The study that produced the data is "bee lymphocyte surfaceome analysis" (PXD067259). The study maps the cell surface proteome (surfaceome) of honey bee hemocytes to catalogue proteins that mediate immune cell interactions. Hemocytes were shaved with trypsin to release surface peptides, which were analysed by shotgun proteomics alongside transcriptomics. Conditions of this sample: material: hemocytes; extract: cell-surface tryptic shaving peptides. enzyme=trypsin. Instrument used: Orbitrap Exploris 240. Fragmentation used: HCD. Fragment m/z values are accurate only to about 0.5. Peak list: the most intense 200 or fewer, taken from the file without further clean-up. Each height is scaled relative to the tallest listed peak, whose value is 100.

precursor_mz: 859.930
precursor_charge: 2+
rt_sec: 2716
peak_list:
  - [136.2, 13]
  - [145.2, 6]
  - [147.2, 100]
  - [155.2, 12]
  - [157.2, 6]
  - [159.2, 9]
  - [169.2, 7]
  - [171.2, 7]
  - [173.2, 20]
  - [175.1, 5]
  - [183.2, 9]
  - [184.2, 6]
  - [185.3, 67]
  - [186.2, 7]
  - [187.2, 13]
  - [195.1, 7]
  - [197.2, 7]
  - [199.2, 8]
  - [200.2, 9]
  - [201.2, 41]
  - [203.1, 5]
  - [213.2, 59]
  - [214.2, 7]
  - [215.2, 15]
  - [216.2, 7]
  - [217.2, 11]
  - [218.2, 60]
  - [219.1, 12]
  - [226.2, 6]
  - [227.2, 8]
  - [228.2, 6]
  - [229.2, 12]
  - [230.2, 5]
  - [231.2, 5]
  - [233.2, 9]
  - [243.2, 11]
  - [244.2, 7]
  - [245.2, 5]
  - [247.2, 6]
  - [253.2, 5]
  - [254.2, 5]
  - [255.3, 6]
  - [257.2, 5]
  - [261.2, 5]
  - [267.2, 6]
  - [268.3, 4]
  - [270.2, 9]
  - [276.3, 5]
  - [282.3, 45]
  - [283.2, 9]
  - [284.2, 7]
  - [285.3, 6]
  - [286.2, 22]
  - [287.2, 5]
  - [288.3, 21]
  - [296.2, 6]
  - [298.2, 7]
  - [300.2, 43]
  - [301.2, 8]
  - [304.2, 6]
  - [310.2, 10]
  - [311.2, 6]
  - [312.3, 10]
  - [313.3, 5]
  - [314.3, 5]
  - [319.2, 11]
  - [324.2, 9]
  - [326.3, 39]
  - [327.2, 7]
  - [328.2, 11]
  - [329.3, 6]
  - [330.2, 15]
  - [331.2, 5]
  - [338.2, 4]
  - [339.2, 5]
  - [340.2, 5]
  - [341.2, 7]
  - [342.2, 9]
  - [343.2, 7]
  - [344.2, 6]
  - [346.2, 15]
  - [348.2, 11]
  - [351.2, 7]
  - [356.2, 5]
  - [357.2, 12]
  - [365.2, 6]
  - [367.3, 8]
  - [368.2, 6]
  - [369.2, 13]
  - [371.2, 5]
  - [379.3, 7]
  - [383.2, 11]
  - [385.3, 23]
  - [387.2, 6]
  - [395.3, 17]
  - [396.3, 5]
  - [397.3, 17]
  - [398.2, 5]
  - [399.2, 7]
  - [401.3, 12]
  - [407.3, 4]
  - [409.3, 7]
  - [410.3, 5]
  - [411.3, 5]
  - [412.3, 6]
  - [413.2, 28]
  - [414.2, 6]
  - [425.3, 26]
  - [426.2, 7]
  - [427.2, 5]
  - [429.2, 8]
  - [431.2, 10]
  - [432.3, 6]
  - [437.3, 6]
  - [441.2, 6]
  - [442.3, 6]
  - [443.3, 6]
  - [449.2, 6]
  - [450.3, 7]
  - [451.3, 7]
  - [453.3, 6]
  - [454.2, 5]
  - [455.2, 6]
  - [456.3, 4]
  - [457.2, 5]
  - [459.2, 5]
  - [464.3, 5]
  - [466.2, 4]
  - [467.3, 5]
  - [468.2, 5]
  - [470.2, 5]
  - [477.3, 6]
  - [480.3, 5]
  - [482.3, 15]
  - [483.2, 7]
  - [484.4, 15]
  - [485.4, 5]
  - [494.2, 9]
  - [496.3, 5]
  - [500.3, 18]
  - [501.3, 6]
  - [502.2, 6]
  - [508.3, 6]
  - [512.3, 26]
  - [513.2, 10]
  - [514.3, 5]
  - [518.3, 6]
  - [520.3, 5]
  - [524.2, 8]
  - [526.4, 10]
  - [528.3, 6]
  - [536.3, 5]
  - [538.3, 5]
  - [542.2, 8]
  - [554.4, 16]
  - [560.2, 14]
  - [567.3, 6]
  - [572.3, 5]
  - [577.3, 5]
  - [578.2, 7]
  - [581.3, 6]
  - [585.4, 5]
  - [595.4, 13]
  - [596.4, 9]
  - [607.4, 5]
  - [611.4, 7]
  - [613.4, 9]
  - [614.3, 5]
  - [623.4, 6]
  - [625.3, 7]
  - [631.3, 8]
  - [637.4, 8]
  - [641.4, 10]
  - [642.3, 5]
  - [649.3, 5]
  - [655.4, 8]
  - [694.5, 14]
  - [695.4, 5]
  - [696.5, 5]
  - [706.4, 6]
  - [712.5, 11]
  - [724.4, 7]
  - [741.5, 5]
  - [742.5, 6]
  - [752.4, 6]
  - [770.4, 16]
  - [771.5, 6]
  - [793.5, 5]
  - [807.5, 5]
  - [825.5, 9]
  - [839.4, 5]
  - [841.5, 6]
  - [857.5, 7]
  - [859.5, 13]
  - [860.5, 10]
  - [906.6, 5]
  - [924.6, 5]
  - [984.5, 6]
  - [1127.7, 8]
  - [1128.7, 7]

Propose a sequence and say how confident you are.
VISISPDLVETDMTAQ
Conf.: 0.99

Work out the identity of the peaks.
147.2 = y1 | 185.3 = a2 | 200.2 = y2-H2O | 201.2 = y2-NH3 | 213.2 = b2 | 218.2 = y2 | 282.3 = b3-H2O | 300.2 = b3 | 319.2 = y3 | 385.3 = a4 | 395.3 = b4-H2O | 396.3 = b4-H2O iso1 | 413.2 = b4 | 414.2 = b4 iso1 | 450.3 = y4 | 482.3 = b5-H2O | 483.2 = b5-H2O iso1 | 500.3 = b5 | 501.3 = b5 iso1 | 694.5 = b7-H2O | 695.4 = b7-H2O iso1 | 712.5 = b7 | 807.5 = b8-H2O | 825.5 = b8 | 906.6 = b9-H2O | 924.6 = b9

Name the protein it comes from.
Short-chain dehydrogenase/reductase isoform X1 (406147, A0A7M7MU86), residues 920 to 935 (not unique: other genes encoding it, 1).

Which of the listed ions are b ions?
b2, b3, b4, b5, b7, b8 and b9.

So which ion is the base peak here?
What appears at m/z 147.2 is y1, namely the last residue (Q), charge 1+.

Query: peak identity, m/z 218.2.
m/z 218.2 is labelled y2, which refers to the last 2 residues (AQ), charge 1+.